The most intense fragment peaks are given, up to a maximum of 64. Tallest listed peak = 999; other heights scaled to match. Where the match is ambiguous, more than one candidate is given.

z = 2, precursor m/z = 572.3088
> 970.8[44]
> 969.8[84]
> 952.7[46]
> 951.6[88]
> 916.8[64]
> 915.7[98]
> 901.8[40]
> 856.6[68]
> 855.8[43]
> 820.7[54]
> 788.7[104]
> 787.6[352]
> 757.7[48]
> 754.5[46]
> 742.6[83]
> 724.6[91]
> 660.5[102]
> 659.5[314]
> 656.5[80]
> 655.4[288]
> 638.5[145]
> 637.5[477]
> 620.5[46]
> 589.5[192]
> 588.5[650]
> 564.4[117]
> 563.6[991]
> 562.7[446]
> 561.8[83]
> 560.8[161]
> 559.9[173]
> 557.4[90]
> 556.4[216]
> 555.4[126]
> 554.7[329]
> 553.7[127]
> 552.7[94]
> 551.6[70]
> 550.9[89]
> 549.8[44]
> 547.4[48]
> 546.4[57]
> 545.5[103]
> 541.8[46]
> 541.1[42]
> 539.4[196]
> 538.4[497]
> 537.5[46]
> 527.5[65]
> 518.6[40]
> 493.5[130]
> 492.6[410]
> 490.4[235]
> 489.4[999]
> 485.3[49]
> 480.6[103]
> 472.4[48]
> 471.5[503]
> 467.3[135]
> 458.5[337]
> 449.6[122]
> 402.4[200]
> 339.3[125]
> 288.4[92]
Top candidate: EVQQAVSNIR (very strong, 99%)
Modifications: none | Mass error: -1.2 ppm | Share of listed intensity explained: 56% | Backbone bonds with an ion: 7 of 9 | Source protein: Tubulin alpha chain (SELMODRAFT_150151, D8RUY0) | Location: 333-342 | Taxon: Selaginella moellendorffii | Observed mass: 1142.603 Da
Fragment matches: 288.4: y2 | 402.4: y3 | 489.4: y4 | 588.5: y5 | 659.5: y6 | 787.6: y7 | 915.7: y8 | 458.5: y8²⁺ | 485.3: b4 | 556.4: b5 | 655.4: b6 | 742.6: b7 | 856.6: b8 | 339.3: b3-H2O | 467.3: b4-H2O | 538.4: b5-H2O | 951.6: b9-H2O | 563.6: precursor-H2O²⁺ | 490.4: y4+i | 557.4: b5+i | 589.5: y5+i | 656.5: b6+i | 660.5: y6+i | 788.7: y7+i | 916.8: y8+i

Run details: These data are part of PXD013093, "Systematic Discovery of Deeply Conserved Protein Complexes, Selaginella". The sample comes from Selaginella moellendorffii. Conditions of this sample: run type: fraction series; material: green tissue; extract: native protein extract, size exclusion chromatography; fraction: SEC fraction 23. Enzymatic digestion was performed using trypsin. Instrument used: Orbitrap Fusion Lumos. Fragment tolerance: 0.5 m/z.